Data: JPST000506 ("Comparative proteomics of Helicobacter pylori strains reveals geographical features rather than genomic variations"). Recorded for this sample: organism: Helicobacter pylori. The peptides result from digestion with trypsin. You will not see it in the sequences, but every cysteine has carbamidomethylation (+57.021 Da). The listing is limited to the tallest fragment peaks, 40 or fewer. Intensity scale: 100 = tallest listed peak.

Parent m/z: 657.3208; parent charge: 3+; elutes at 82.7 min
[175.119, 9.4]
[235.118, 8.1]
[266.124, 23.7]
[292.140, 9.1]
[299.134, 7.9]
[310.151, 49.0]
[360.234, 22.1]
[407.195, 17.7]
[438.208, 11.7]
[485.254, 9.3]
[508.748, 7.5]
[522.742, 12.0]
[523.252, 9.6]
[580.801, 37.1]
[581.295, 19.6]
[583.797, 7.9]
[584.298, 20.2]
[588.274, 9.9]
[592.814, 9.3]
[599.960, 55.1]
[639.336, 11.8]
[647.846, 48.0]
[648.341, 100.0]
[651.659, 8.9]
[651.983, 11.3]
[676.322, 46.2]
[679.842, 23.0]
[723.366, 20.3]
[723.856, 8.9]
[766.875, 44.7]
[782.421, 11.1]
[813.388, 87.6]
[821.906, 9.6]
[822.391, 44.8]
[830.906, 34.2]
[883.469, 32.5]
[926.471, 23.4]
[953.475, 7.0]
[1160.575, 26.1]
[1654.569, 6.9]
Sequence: TAHQSSPTPHIHSSPTER, probability 99%
Mods: none | Monoisotopic mass: 1968.9402 Da | Share of listed intensity explained: 62% | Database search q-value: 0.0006 | Protein match: Cell division protein FtsA (ftsA, O25629) | Position in protein: 432-449 | Protein's organism: Helicobacter pylori | Observed mass: 1968.941 Da | Stretches of unproven order: T1-A2, P7-T8, P9-H10, S13-E17
Peak labels: y1 175.119; int. PH 235.118; int. HQ 266.124; b3-18 292.140; b3 310.151; y7(2+) 407.195; b4 438.208; b10(2+) 522.742; y10(2+) 580.801; y16(3+) 599.960; y6 676.322; y12(2+) 679.842; y13(2+) 723.366; y14(2+) 766.875; y7 813.388; y15-18(2+) 821.906; y15-17(2+) 822.391; y15(2+) 830.906; y8 926.471; y10 1160.575